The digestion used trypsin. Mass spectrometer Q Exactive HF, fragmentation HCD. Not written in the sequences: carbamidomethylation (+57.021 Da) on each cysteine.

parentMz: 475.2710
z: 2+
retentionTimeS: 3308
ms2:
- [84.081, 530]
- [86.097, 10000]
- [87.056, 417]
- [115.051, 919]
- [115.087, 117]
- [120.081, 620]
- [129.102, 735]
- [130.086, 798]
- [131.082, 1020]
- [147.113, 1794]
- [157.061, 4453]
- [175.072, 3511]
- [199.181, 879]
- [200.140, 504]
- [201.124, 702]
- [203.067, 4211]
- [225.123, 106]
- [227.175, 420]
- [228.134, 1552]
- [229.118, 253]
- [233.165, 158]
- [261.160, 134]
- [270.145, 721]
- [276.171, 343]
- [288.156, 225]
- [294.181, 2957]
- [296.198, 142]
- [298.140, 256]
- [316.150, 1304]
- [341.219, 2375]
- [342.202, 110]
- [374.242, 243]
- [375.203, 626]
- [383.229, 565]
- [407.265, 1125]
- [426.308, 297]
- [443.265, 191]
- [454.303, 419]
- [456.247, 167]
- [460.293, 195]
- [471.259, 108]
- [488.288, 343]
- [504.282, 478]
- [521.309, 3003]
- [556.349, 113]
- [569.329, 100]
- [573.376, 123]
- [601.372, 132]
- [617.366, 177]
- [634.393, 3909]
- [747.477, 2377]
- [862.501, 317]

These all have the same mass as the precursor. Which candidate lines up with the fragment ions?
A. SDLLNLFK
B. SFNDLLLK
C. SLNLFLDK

Result: A, SDLLNLFK.

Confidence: 99%
Ions assigned:
147.113 y1
294.181 y2
407.265 y3
521.309 y4
261.160 y4(2+)
634.393 y5
747.477 y6
374.242 y6(2+)
862.501 y7
203.067 b2
316.150 b3
129.102 y1-18
130.086 y1-17
276.171 y2-18
504.282 y4-17
617.366 y5-17
298.140 b3-18
175.072 a2
288.156 a3
199.181 internal LL-28
200.140 internal LN-28
201.124 internal DL-28
227.175 internal LL
228.134 internal LN
229.118 internal DL
341.219 internal LLN
342.202 internal DLL
375.203 internal NLF
454.303 internal LLNL
456.247 internal DLLN
488.288 internal LNLF
84.081 immonium K-17
86.097 immonium L/I
87.056 immonium N
120.081 immonium F